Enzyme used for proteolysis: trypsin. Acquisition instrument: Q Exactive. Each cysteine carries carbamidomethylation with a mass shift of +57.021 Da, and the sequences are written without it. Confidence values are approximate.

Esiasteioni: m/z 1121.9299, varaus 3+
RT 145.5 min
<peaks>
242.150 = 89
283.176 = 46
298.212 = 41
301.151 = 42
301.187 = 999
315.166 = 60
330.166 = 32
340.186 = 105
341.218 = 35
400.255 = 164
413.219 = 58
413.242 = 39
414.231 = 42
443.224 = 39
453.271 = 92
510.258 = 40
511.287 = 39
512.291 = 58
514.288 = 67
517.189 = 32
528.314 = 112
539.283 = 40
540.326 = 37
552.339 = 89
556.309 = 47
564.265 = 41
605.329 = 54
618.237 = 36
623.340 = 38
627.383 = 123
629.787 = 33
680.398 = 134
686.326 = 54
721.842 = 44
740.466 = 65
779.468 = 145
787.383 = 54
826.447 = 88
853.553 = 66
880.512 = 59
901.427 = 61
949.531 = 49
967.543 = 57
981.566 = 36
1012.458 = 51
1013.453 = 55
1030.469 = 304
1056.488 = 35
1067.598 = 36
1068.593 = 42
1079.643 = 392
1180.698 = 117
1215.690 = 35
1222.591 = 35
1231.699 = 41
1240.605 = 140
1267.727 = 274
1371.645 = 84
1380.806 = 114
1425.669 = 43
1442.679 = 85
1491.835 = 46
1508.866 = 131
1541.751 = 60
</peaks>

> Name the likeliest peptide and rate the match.
ALLDTSGENEPIMAVSNIQLSTPELLVQVPGK, 99%

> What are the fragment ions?
301.187 -> y3; 400.255 -> y4; 528.314 -> y5; 627.383 -> y6; 740.466 -> y7; 853.553 -> y8; 1079.643 -> y10; 540.326 -> y10++; 1180.698 -> y11; 1267.727 -> y12; 1380.806 -> y13; 1508.866 -> y14; 298.212 -> b3; 413.242 -> b4; 514.288 -> b5; 787.383 -> b8; 901.427 -> b9; 1030.469 -> b10; 1240.605 -> b12; 1371.645 -> b13; 1442.679 -> b14; 1541.751 -> b15; 283.176 -> y3-H2O; 511.287 -> y5-NH3; 1491.835 -> y14-NH3; 1012.458 -> b10-H2O; 1222.591 -> b12-H2O; 1425.669 -> b14-NH3; 242.150 -> internal IQ; 301.151 -> internal VSN; 315.166 -> internal SNI; 330.166 -> internal LDT; 340.186 -> internal EPI; 341.218 -> internal LVQ; 413.219 -> internal PIMA; 443.224 -> internal SNIQ; 453.271 -> internal PELL; 512.291 -> internal PIMAV; 552.339 -> internal PELLV; 680.398 -> internal PELLVQ; 1013.453 -> b10-H2O M+1

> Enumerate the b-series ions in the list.
b3, b4, b5, b8, b9, b10, b12, b13, b14 and b15.

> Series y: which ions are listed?
y3, y4, y5, y6, y7, y8, y10, y11, y12, y13 and y14.

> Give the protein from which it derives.
protein-glutamine gamma-glutamyltransferase (tgm2l, A0A671VEC6), residues 629 to 660.